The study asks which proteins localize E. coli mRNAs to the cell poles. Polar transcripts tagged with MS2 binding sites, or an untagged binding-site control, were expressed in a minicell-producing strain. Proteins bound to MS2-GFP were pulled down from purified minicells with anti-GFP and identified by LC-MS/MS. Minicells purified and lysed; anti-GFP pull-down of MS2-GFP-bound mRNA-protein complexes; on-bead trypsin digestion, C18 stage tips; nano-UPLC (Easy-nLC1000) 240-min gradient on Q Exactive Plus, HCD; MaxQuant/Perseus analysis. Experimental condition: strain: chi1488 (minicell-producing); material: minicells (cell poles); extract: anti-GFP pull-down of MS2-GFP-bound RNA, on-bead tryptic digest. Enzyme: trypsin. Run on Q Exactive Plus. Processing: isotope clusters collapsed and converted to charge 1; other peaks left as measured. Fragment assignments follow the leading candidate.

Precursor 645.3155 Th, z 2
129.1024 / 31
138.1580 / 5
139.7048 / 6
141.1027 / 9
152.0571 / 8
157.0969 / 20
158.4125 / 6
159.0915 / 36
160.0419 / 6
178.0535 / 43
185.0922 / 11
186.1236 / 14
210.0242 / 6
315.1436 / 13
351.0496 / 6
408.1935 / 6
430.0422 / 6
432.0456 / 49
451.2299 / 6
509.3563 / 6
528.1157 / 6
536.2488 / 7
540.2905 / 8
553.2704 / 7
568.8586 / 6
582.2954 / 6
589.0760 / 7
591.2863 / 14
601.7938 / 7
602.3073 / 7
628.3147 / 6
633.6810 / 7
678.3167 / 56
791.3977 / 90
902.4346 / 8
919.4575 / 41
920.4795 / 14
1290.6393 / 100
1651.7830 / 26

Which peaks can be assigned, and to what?
y5 (591.2863), y6 (678.3167), y7 (791.3977), y8 (919.4575), y9^2+ (553.2704), y10^2+ (601.7938), b2 (185.0922), y8-17 (902.4346), y8-18^2+ (451.2299), a2 (157.0969), WQ internal (315.1436), imm(W) (159.0915)

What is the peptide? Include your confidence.
SPWQLSSQSNR
Estimated confidence: secure, 99%

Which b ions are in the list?
b2.

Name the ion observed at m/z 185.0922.
m/z 185.0922 is b2: the first 2 residues (SP), charge 1+.